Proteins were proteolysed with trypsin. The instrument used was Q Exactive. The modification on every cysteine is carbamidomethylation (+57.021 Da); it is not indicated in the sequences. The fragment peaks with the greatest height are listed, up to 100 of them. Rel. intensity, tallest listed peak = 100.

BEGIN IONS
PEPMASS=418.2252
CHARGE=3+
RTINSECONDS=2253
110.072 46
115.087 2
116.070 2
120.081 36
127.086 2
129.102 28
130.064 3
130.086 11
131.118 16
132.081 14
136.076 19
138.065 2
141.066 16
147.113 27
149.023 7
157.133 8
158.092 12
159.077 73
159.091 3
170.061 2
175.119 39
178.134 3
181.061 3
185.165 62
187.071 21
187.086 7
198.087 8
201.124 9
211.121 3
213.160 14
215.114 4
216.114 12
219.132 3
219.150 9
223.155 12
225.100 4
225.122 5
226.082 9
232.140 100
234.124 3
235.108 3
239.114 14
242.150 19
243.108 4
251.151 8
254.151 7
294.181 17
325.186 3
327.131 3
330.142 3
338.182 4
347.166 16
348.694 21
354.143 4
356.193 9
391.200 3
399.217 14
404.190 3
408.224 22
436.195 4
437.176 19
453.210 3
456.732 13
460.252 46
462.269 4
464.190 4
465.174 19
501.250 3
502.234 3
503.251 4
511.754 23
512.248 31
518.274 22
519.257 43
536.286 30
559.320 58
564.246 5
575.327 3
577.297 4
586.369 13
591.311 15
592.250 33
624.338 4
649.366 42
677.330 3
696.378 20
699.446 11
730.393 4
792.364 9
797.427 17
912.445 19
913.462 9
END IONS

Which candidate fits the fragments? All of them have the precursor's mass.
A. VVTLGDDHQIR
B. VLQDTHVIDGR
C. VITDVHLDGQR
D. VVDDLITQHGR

B, VLQDTHVIDGR.

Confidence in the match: 99%
Explained peaks: 232.140 y2, 185.165 a2, 559.320 y5, 110.072 immonium H, 460.252 y4, 175.119 y1, 512.248 y9-NH3^2, 511.754 y9-H2O^2, 348.694 y6^2, 696.378 y6, 912.445 y8, 242.150 int(LQ), 797.427 y7, 347.166 y3, 399.217 y7^2, 239.114 int(TH), 213.160 b2, 456.732 y8^2, 158.092 y1-NH3, 577.297 y10^2, 215.114 y2-NH3, 338.182 int(THV), 354.143 int(DTH), 211.121 int(TH-CO), 453.210 int(DTHV), 677.330 b6-NH3, 330.142 y3-NH3